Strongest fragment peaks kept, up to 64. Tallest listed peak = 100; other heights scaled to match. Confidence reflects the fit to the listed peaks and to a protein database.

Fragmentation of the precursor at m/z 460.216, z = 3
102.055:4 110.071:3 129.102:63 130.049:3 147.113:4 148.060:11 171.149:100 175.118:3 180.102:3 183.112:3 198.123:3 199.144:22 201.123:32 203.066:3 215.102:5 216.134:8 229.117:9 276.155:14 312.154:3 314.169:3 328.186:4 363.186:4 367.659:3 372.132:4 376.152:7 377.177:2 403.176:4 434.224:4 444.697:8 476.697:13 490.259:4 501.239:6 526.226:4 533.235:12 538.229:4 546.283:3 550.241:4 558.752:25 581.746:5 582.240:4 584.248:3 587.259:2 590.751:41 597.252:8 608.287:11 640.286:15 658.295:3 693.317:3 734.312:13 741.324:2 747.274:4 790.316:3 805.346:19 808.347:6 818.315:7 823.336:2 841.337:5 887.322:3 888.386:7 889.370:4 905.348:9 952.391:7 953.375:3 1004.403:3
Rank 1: VVDLM(ox)AHM(diox)ASKE, probable
Elemental formula: C56H95N15O21S2
Monoisotopic mass: 1377.6268 Da
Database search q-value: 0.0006
Source protein: Glyceraldehyde-3-phosphate dehydrogenase (GAPDH, P04406)
Neutral mass: 1377.626 Da
Order not shown by the fragments: none
Peaks accounted for: 148.06 [y1], 276.16 [y2], 363.19 [y3], 434.22 [y4], 597.25 [y5], 734.31 [y6], 367.66 [y6(2+)], 805.35 [y7], 403.18 [y7(2+)], 952.39 [y8], 476.70 [y8(2+)], 533.24 [y9(2+)], 590.75 [y10(2+)], 640.29 [y11(2+)], 199.14 [b2], 314.17 [b3], 130.05 [y1-H2O], 888.39 [y8-CH4SO], 444.70 [y8-CH4SO(2+)], 501.24 [y9-CH4SO(2+)], 558.75 [y10-CH4SO(2+)], 581.75 [y10-H2O(2+)], 582.24 [y10-NH3(2+)], 608.29 [y11-CH4SO(2+)], 171.15 [a2], 198.12 [internal SK-H2O], 201.12 [internal DL-CO], 215.10 [internal VD], 216.13 [internal SK], 229.12 [internal DL], 328.19 [internal VDL], 372.13 [internal AHM(diox)], 376.15 [internal DLM(ox)], 102.06 [imm. E], 110.07 [imm. H]

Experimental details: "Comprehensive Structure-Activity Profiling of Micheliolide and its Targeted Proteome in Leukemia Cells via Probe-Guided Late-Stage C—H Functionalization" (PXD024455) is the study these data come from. In terms of species, the sample is from Homo sapiens. The peptides result from digestion with trypsin. Spectra from Q Exactive Plus, fragmentation method HCD.